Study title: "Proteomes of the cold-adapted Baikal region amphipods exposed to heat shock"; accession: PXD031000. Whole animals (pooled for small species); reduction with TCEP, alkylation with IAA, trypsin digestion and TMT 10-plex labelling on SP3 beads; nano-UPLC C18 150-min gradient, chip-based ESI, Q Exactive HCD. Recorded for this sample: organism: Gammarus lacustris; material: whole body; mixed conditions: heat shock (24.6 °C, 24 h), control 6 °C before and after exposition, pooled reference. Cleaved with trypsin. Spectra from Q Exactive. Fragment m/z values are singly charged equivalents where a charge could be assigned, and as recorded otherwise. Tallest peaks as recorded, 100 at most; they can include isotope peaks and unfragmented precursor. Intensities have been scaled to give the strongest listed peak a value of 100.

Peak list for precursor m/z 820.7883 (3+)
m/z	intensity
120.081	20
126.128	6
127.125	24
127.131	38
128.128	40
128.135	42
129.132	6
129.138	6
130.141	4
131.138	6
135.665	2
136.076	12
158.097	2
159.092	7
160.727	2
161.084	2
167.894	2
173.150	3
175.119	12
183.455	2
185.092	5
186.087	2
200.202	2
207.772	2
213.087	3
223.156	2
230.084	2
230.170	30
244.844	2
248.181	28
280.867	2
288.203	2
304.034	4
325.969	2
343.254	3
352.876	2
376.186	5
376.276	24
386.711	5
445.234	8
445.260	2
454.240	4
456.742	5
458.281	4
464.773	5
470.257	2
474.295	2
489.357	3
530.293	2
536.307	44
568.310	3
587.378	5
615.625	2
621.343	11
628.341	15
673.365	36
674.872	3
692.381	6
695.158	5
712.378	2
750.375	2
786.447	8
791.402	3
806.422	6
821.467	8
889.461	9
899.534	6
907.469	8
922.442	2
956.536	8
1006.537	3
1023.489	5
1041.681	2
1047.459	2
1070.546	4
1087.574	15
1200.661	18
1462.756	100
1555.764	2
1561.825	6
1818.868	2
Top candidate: [TMT6plex]-QRQ[Deamidated]EALMLFDVLIHC[Carbamidomethyl]K[TMT6plex] 0.85; alternatively [TMT6plex]-Q[Deamidated]RQEALMLFDVLIHC[Carbamidomethyl]K[TMT6plex] 0.10
PTMs: a TMT 6/10/11-plex tag on the N-terminus, deamidation on Q3, carbamidomethylation on C15 and a TMT 6/10/11-plex tag on K16 | Elemental formula: C104[13C]8H184N26[15N]2O29S2 | Precursor error: -0.2 ppm | Matched intensity: 67% | Cleavages seen: 10 of 15 | Observed mass: 2459.343 Da
Peak labels (top candidate):
mz,ion
1462.76,b10
536.31,y2
128.14,tag reporter
128.13,tag reporter
127.13,tag reporter
673.37,y3
230.17,whole tag
376.28,y1
127.13,tag reporter
120.08,imm. F
1200.66,b8
1087.57,b7
956.54,b6
786.45,y4
126.13,tag reporter
131.14,tag reporter
899.53,y5
129.14,tag reporter
129.13,tag reporter
1561.83,b11
386.71,b4(2+)
376.19,internal LFD
130.14,tag reporter
1070.55,b7-NH3
470.26,b6-NH3(2+)